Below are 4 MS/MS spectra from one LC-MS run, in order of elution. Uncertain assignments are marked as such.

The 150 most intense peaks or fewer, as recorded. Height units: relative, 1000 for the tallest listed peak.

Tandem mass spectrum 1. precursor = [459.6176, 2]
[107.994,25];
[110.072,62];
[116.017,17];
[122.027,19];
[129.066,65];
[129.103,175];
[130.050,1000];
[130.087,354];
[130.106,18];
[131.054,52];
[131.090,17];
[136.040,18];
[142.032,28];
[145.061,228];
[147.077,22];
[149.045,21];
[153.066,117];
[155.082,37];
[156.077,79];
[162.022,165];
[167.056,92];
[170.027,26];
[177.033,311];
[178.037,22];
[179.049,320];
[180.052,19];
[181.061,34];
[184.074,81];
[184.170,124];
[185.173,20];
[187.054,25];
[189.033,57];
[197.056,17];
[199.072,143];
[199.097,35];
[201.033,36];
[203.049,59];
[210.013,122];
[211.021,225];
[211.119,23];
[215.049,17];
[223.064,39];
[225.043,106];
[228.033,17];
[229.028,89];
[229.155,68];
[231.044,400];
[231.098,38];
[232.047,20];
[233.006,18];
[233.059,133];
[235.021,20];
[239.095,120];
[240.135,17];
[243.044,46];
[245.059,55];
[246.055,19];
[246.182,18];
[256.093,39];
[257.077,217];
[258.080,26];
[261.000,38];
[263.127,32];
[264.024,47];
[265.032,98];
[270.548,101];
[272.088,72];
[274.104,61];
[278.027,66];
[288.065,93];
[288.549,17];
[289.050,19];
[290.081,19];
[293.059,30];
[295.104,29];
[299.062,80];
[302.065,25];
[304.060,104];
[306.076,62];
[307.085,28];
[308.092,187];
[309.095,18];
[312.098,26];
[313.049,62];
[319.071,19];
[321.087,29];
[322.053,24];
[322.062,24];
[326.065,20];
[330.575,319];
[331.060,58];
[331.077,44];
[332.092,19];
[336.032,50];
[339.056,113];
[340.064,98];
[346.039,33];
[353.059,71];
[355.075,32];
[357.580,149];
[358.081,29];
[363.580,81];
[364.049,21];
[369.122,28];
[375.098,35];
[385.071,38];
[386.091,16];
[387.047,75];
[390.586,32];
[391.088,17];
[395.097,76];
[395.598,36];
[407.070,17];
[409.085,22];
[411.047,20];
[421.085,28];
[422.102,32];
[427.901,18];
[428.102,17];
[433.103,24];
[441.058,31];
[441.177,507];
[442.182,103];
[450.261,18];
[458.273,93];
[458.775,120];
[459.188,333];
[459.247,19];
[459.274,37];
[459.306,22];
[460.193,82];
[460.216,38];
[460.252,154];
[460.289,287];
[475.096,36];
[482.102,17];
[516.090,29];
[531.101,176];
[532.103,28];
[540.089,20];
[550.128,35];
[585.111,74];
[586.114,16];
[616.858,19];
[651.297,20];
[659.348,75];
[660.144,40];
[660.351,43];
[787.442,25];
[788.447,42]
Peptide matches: no peptide assigned

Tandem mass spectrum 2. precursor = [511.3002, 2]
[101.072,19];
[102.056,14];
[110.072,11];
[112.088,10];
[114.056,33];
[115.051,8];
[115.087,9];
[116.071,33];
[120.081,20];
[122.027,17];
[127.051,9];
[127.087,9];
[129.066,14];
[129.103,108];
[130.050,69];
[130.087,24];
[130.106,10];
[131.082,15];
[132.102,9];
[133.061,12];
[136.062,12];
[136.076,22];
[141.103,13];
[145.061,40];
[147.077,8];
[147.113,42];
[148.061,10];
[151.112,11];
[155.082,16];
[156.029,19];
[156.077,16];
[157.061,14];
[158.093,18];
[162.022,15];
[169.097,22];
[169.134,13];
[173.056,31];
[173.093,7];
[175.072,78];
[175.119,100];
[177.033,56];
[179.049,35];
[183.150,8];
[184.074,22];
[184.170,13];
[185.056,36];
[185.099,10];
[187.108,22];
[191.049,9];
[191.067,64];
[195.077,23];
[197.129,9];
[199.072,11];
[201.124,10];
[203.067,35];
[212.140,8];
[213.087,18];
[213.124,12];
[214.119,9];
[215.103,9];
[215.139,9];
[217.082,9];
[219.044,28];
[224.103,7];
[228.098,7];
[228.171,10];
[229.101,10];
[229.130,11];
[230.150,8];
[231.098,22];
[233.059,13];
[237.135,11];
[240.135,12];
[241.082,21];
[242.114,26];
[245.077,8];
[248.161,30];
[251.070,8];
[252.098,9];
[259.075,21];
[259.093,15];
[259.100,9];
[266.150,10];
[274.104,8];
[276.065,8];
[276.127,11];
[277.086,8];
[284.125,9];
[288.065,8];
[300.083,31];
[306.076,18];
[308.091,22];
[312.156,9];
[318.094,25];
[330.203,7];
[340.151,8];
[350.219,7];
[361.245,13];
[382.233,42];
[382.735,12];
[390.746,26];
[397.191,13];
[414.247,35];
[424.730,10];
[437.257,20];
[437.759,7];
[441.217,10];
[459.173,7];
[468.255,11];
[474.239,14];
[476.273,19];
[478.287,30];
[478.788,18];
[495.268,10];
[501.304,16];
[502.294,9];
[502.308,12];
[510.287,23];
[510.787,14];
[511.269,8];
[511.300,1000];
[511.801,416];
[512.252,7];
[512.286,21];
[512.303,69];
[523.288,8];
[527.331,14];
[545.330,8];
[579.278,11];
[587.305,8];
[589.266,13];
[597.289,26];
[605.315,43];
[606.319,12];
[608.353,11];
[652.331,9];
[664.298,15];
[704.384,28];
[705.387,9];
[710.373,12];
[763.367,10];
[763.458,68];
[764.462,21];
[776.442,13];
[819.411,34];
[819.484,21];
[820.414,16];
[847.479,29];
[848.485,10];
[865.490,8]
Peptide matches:
- [Acetyl]-AQPRIPAAR | 95%
Calculated monoisotopic mass: 1020.5829 Da
Organism: Mus musculus
Peak annotations: 175.119 [y(1) +R] | 414.247 [y(4) +PAA] | 527.331 [y(5) +I] | 390.746 [y(7)²⁺ +PR] | 114.056 [b(1) +[Acetyl]-A] | 242.114 [b(2) +Q] | 495.268 [b(4) +PR] | 608.353 [b(5) +I] | 776.442 [b(7) +PA] | 847.479 [b(8) +A] | 158.093 [y(1)-NH3] | 229.130 [y(2)-NH3] | 763.458 [y(7)-NH3] | 382.233 [y(7)-NH3²⁺] | 224.103 [b(2)-H2O] | 214.119 [a(2)] | 819.484 [a(8)] | 502.294 [prec-H2O²⁺] | 511.300 [prec²⁺] | 101.072 [Imm-Q] | 112.088 [Imm-R-NH3] | 382.735 [y(7)-NH3²⁺ iso1] | 511.801 [prec²⁺ iso1] | 512.303 [prec²⁺ iso2] | 764.462 [y(7)-NH3 iso1] | 848.485 [b(8) iso1]

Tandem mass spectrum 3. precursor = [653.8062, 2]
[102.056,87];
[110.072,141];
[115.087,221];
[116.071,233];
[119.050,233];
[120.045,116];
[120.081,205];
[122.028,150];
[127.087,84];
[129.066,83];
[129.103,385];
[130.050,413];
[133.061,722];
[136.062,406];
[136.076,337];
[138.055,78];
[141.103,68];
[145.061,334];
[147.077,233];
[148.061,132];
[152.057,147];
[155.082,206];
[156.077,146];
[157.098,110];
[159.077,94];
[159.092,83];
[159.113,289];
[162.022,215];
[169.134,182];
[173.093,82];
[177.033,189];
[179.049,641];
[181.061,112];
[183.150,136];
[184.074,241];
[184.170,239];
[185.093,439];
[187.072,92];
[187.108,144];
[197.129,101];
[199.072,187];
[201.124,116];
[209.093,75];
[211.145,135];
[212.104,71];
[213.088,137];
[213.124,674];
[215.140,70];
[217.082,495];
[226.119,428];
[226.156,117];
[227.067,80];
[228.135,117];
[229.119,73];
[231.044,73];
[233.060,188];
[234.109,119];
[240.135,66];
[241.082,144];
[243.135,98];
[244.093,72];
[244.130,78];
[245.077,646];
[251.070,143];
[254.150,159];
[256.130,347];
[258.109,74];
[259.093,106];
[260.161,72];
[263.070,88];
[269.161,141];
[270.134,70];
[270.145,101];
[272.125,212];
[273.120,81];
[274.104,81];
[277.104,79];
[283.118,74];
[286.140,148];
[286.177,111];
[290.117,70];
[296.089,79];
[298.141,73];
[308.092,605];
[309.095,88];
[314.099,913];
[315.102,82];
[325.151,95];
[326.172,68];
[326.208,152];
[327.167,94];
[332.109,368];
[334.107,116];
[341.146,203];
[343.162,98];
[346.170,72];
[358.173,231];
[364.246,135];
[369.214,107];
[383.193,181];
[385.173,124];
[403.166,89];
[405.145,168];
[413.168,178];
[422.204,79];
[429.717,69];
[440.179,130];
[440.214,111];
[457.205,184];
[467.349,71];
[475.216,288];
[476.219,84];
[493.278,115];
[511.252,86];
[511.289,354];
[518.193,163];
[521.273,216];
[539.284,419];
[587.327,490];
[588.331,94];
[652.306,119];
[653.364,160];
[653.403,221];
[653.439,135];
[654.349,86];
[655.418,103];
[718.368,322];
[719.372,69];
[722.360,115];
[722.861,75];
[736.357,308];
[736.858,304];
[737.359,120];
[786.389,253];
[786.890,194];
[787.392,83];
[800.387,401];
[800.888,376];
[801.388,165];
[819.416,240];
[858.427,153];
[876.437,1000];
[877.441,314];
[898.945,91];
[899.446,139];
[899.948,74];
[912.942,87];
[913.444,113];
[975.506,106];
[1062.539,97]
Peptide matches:
- DESVGTMGNRLQ | 99%
Calculated monoisotopic mass: 1305.5983 Da
Organism: Mus musculus
Peak annotations: 147.077 [y(1) +Q] | 260.161 [y(2) +L] | 587.327 [y(5) +GNR] | 718.368 [y(6) +M] | 819.416 [y(7) +T] | 876.437 [y(8) +G] | 975.506 [y(9) +V] | 1062.539 [y(10) +S] | 245.077 [b(2) +DE] | 332.109 [b(3) +S] | 129.066 [y(1)-H2O] | 130.050 [y(1)-NH3] | 243.135 [y(2)-NH3] | 858.427 [y(8)-H2O] | 429.717 [y(8)-H2O²⁺] | 227.067 [b(2)-H2O] | 314.099 [b(3)-H2O] | 413.168 [b(4)-H2O] | 217.082 [a(2)] | 226.119 [int. SVG-H2O] | 244.130 [int. SVG] | 290.117 [int. GTM] | 102.056 [Imm-E] | 315.102 [b(3)-H2O iso1] | 588.331 [y(5) iso1] | 719.372 [y(6) iso1] | 877.441 [y(8) iso1]

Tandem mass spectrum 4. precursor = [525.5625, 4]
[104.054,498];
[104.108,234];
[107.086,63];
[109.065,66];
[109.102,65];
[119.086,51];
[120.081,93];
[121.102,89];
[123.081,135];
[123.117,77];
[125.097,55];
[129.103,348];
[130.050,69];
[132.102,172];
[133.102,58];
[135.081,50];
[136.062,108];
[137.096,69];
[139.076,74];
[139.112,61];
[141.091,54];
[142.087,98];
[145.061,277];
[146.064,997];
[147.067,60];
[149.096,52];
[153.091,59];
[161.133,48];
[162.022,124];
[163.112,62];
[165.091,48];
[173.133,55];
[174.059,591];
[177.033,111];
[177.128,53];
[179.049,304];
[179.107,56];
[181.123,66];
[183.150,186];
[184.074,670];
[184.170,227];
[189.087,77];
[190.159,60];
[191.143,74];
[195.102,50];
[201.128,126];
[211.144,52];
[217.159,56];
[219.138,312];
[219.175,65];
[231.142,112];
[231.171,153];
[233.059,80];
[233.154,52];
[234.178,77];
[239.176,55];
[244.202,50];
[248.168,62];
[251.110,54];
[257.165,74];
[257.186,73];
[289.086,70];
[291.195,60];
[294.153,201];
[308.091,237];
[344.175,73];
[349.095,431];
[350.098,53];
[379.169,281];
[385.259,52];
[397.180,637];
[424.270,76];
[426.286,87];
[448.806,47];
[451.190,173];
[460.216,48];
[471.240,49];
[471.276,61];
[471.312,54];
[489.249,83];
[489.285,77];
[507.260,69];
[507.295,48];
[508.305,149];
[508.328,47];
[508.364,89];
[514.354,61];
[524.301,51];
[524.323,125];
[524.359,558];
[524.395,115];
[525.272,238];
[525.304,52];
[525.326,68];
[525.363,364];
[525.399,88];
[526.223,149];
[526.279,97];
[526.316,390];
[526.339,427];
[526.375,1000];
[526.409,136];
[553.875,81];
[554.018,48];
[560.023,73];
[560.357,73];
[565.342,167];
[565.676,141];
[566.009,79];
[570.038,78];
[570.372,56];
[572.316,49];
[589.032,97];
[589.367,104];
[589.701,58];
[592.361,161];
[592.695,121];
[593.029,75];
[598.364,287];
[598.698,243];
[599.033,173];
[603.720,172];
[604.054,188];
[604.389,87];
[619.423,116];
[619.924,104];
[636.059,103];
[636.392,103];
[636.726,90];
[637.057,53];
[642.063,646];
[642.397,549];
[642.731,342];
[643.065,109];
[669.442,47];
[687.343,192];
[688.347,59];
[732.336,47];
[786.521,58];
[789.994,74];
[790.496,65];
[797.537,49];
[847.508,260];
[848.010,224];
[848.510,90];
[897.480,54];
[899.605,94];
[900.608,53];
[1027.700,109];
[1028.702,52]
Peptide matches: unknown

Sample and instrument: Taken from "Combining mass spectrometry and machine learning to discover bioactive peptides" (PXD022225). Source species: Mus musculus. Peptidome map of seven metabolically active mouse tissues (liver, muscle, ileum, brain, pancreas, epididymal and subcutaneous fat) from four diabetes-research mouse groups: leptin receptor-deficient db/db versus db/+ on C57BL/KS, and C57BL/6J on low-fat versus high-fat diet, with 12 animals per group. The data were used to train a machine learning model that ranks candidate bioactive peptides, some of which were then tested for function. Conditions of this sample: material: liver; strain: C57BL/KS; genotype: Lepr db/+; health: lean control; time: age 15 weeks. Take into account that no protease digestion was applied to these peptides. The fragmentation method was HCD.